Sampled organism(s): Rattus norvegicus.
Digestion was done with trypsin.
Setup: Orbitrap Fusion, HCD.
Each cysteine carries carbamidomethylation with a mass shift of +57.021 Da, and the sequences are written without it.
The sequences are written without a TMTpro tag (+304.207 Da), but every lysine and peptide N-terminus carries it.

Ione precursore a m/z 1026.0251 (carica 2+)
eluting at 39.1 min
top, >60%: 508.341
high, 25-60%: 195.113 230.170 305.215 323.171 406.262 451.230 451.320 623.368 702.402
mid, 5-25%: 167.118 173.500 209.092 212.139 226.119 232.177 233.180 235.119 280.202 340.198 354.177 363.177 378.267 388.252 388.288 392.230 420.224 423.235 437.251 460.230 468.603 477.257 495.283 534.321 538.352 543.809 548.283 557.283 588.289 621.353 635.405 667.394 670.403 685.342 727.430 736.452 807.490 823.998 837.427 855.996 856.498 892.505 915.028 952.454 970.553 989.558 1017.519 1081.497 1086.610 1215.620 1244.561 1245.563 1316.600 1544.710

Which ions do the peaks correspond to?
[(451.320, "y1"), (508.341, "y2"), (623.368, "y3"), (736.452, "y4"), (807.490, "y5"), (970.553, "y6"), (406.262, "b1"), (534.321, "b2"), (621.353, "b3"), (837.427, "b5"), (952.454, "b6"), (1081.497, "b7"), (1244.561, "b8"), (378.267, "a1"), (1017.519, "p-17^2"), (305.215, "whole tag"), (1245.563, "b8+i")]

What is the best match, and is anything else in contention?
TQSTDDEYALDGK 99%

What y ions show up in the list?
y1, y2, y3, y4, y5 and y6.

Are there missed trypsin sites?
No missed sites.

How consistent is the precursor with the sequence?
Expected m/z 1026.0249; deviation +0.2 ppm.